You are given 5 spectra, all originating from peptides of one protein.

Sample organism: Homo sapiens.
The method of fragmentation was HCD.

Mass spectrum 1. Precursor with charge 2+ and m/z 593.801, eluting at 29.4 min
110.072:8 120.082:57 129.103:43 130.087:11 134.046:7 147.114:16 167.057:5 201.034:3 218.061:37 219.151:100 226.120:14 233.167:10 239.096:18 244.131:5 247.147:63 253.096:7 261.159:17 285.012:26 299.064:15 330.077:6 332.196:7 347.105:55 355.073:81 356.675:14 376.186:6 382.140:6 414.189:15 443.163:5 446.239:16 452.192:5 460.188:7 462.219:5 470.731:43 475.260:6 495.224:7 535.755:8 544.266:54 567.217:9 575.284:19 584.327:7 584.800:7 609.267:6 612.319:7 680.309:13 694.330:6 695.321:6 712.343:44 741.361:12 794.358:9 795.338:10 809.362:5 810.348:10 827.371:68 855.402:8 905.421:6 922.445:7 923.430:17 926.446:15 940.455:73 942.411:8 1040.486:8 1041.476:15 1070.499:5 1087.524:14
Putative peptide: VFLDHENANK
How sure: near certain, 99%
Peak assignments: immonium H 110.07 | immonium F 120.08 | y1-H2O 129.10 | y1-NH3 130.09 | y1 147.11 | a2 219.15 | y2-NH3 244.13 | b2 247.15 | int(DH) 253.10 | y2 261.16 | y3 332.20 | y6++ 356.68 | int(DHE) 382.14 | y7++ 414.19 | y4 446.24 | int(HENA) 452.19 | y8-NH3++ 462.22 | y8++ 470.73 | b4 475.26 | int(LDHE) 495.22 | y9-NH3++ 535.76 | y9++ 544.27 | y5 575.28 | a5 584.33 | parent-H2O++ 584.80 | b5 612.32 | y6-H2O 694.33 | y6-NH3 695.32 | y6 712.34 | b6 741.36 | y7-H2O 809.36 | y7-NH3 810.35 | y7 827.37 | b7 855.40 | y8-H2O 922.45 | y8-NH3 923.43 | b8 926.45 | y8 940.46 | b9 1040.49 | y9-NH3 1070.50 | y9 1087.52

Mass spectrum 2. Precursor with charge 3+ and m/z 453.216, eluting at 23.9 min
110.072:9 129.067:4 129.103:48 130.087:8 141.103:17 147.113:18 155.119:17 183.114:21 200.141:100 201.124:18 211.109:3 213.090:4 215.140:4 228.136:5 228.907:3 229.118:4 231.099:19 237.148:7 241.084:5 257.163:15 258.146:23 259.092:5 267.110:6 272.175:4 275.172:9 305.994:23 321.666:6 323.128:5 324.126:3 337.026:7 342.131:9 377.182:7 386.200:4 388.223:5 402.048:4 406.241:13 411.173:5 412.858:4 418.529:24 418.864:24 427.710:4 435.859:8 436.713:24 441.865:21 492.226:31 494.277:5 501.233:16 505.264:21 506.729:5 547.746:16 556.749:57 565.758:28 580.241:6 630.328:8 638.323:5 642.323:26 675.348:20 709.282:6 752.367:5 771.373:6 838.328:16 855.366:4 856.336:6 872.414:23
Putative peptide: NIEETEHTEQK
How sure: near certain, 99%
Peak assignments: immonium H 110.07 | y1-H2O 129.10 | y1-NH3 130.09 | y1 147.11 | a2 200.14 | b2-NH3 211.11 | int(ET-H2O) 213.09 | b2 228.14 | int(ET) 231.10 | int(EE-H2O) 241.08 | y2-H2O 257.16 | y2-NH3 258.15 | int(EE) 259.09 | int(EH) 267.11 | y2 275.17 | y5++ 321.67 | y6-H2O++ 377.18 | y3-H2O 386.20 | y7-H2O++ 427.71 | y7++ 436.71 | y8-H2O++ 492.23 | y8++ 501.23 | y4 505.26 | y9-H2O++ 556.75 | y9++ 565.76 | y5 642.32 | y6 771.37 | y7 872.41

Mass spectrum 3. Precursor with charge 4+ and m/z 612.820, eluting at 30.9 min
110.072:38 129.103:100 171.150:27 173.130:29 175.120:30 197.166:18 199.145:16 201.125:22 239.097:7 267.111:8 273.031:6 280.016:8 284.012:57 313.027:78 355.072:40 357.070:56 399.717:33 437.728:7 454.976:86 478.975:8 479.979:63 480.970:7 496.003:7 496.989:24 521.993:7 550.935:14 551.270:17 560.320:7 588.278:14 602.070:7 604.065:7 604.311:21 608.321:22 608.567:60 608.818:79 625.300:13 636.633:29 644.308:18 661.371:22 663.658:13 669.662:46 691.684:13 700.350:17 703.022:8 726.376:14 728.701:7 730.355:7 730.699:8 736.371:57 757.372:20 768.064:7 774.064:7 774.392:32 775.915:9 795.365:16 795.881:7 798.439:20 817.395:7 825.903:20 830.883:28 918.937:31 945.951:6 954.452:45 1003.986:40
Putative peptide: KITVVAGEHNIEETEHTEQKR
How sure: near certain, 99%
Peak assignments: immonium H 110.07 | y1 175.12 | y6++ 399.72 | y13+++ 550.94 | y13+++ isotope 551.27 | y4 560.32 | parent-H2O++++ 608.32 | parent-NH3++++ 608.57 | parent-NH3++++ isotope 608.82 | y16+++ 636.63 | y5 661.37 | y17+++ 669.66 | y11++ 700.35 | y19+++ 736.37 | y12++ 757.37 | y20+++ 774.06 | y13-NH3++ 817.40 | y13++ 825.90 | y15++ 918.94 | y16-NH3++ 945.95 | y16++ 954.45 | y17++ 1003.99

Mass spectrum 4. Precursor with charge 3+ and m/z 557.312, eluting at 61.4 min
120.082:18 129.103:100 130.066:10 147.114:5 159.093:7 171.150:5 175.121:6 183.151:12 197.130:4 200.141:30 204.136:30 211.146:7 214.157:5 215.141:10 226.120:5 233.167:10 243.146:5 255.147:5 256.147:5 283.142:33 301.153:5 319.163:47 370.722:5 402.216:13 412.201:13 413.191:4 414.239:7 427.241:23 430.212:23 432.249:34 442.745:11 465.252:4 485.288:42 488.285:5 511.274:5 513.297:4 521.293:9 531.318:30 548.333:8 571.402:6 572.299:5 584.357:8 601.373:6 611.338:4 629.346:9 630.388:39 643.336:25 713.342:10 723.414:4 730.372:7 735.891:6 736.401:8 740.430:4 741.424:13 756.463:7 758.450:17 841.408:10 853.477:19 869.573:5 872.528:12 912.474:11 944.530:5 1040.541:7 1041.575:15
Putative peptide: AKPGQFPWQVVLN(+0.98)GK
How sure: near certain, 99%
Peak assignments: immonium F 120.08 | y1-H2O 129.10 | y1 147.11 | immonium W 159.09 | b2 200.14 | y2 204.14 | int(PGQ) 283.14 | y3-H2O 301.15 | y3 319.16 | int(PWQ) 412.20 | y4-H2O 414.24 | int(PGQF) 430.21 | y4 432.25 | b5-NH3 465.25 | int(PWQV) 511.27 | y9++ 521.29 | y5 531.32 | b6-H2O 611.34 | b6 629.35 | y6 630.39 | int(PGQFPW) 713.34 | y13++ 735.89 | y7-NH3 741.42 | y7 758.45 | b8 912.47 | y8 944.53 | b9 1040.54 | y9 1041.58

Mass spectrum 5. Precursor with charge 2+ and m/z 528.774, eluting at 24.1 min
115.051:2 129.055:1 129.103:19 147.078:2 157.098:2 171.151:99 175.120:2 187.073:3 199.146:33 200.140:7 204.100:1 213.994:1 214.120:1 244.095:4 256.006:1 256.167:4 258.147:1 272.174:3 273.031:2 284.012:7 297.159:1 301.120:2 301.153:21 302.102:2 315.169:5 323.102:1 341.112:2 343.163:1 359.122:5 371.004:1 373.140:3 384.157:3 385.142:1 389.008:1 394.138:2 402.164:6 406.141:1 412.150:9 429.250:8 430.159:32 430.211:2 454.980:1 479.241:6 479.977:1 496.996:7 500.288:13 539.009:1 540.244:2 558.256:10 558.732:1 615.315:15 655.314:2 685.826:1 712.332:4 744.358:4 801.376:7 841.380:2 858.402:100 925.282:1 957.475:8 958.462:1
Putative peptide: VVGGEDAKPGQ
How sure: near certain, 99%
Peak assignments: int(GG) 115.05 | int(VG-CO) 129.10 | y1 147.08 | int(VG) 157.10 | a2 171.15 | y2-NH3 187.07 | b2 199.15 | int(AK) 200.14 | y2 204.10 | int(VGG) 214.12 | int(GGE) 244.10 | b3 256.17 | y3 301.15 | int(GED) 302.10 | int(DAK) 315.17 | int(VGGE) 343.16 | int(GGED) 359.12 | int(GEDA) 373.14 | y4 429.25 | y10++ 479.24 | y5 500.29 | y6 615.32 | y7 744.36 | y8 801.38 | y9-NH3 841.38 | y9 858.40 | y10 957.48

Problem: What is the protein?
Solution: Coagulation factor IX (F9, P00740).

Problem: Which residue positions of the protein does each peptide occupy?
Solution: VFLDHENANK (30-39), VVGGEDAKPGQ (227-237), AKPGQFPWQVVLNGK (233-247), KITVVAGEHNIEETEHTEQKR (274-294), NIEETEHTEQK (283-293).

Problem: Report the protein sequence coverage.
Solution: In residues: 52 of 461, or 11%.